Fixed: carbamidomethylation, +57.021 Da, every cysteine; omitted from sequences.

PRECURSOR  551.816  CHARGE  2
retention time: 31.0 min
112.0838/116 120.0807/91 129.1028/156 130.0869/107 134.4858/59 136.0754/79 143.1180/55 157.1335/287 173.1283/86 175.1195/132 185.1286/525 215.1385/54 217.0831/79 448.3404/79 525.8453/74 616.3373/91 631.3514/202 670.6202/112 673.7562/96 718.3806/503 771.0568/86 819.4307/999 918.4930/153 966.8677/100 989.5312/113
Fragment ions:
- y1+, 175.1195
- y6+, 631.3514
- y7+, 718.3806
- y8+, 819.4307
- y9+, 918.4930
- y10+, 989.5312
- b2+, 185.1286
- a2+, 157.1335
Call: IAVTSGLANTR
Estimated probability: 99%
Modifications: none | Formula: C46H83N15O16 | Matched intensity: 66% | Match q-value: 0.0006 | Protein: Fe-hydrogenase (TPE_2309, S6A1L8) | Residues: 473-483

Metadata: Conditions of this sample: organism: Treponema pedis; material: cell pellet. The proteins were cleaved with trypsin. These spectra were measured on Q Exactive.